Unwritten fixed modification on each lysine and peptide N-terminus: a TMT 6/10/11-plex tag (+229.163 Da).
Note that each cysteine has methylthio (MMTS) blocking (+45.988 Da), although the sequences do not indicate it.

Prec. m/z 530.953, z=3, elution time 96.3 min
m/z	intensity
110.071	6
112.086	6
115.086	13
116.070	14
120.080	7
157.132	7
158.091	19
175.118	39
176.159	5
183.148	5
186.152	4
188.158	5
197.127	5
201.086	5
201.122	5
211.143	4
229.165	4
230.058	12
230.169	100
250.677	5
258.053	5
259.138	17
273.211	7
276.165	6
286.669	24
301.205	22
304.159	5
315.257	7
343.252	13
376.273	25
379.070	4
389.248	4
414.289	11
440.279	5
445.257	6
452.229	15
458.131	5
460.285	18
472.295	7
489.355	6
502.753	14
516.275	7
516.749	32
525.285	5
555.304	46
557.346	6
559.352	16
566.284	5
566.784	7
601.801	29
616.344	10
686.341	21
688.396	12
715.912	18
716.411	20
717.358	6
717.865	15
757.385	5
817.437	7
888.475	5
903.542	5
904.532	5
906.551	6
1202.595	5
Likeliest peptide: ARDMAEEVAITR (confidence 0.99)
Modified residues: only the fixed ones; Chemical formula: C63[13C]4H116N19[15N]O22S; Monoisotopic mass: 1589.8398 Da; Matched intensity: 61%; Backbone bonds with an ion: 10 of 11; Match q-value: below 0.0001
Assignments:
- 175.118: y1
- 276.165: y2
- 389.248: y3
- 460.285: y4
- 559.352: y5
- 688.396: y6
- 817.437: y7
- 888.475: y8
- 301.205: b1
- 286.669: b3^2
- 452.229: b6^2
- 516.749: b7^2
- 566.284: b8^2
- 1202.595: b9
- 601.801: b9^2
- 158.091: y1-NH3
- 259.138: y2-NH3
- 440.279: b2-NH3
- 555.304: b3-NH3
- 686.341: b4-NH3
- 757.385: b5-NH3
- 273.211: a1
- 201.086: internal AE
- 112.086: imm(R-NH3)
- 230.169: intact tag
- 566.784: b8^2+i

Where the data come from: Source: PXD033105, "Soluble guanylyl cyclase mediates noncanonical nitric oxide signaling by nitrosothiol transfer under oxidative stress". Organisms in this study: Mus musculus and Rattus norvegicus. Digest: trypsin. These spectra were measured on Q Exactive HF.